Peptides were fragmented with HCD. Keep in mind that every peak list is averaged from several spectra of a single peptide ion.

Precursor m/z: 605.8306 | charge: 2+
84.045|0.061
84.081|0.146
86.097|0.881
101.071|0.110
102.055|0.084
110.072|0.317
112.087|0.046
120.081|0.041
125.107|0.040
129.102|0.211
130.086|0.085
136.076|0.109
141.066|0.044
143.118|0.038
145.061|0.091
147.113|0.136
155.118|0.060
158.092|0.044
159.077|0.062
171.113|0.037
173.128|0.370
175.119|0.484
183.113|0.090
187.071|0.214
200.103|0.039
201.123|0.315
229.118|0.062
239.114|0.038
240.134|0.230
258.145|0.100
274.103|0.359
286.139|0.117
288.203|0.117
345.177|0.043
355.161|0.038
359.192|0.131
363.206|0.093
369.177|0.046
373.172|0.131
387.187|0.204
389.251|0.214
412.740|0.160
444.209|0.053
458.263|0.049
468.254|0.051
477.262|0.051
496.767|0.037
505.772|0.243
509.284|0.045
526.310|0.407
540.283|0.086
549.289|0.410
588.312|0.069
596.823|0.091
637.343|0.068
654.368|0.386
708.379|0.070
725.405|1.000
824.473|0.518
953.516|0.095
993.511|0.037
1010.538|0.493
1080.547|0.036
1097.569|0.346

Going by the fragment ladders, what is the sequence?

The precursor ion (m/z 605.8306, charge 2+) has a neutral mass of 1209.647 Da.

Here is the y series, read from the C-terminus and starting from water plus a proton (19.018):
y1 175.119: +156.101 = R
y2 288.203: +113.084 = L/I
y3 389.251: +101.048 = T
y4 526.310: +137.059 = H
y5 654.368: +128.058 = Q
y6 725.405: +71.037 = A
y7 824.473: +99.068 = V
y8 953.516: +129.043 = E
y9 1010.538: +57.022 = G
y10 1097.569: +87.031 = S
Beyond the last y ion, up to the whole peptide (MH+): 113.08 = L/I

We read the b series from the N-terminus, starting from a proton (1.007):
b2 201.123: +200.116 = tentatively L/I + S, or T + V, order unknown
b3 258.145: +57.022 = G
b4 387.187: +129.042 = E

Sequence matched: LSGEVAQHTLR (theoretical mass 1209.647 Da). The ladders do not distinguish L from I.

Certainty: confident, 99%
Labelled peaks: y1 at 175.12, y2 at 288.20, y3 at 389.25, y4 at 526.31, y5 at 654.37, y6 at 725.41, y6 2+ at 363.21, y7 at 824.47, y7 2+ at 412.74, y8 at 953.52, y8 2+ at 477.26, y9 at 1010.54, y9 2+ at 505.77, y10 at 1097.57, y10 2+ at 549.29, b2 at 201.12, b3 at 258.15, b4 at 387.19, y1-NH3 at 158.09, y4-NH3 at 509.28, y5-NH3 at 637.34, y6-NH3 at 708.38, y9-NH3 at 993.51, y9-H2O 2+ at 496.77, y10-NH3 at 1080.55, y10-H2O 2+ at 540.28, b2-H2O at 183.11, b3-H2O at 240.13, b4-H2O at 369.18, a2 at 173.13, a4 at 359.19, p-H2O 2+ at 596.82, internal-VA-CO at 143.12, internal-SG at 145.06, internal-GE-CO at 159.08, internal-VA at 171.11, internal-GE at 187.07, internal-AQ at 200.10, internal-EV at 229.12, internal-HT at 239.11, internal-SGE at 274.10, internal-GEV at 286.14, internal-SGEV at 373.17, imm E-H2O at 84.05, imm L/I at 86.10, imm Q at 101.07, imm E at 102.06, imm H at 110.07, imm R-NH3 at 112.09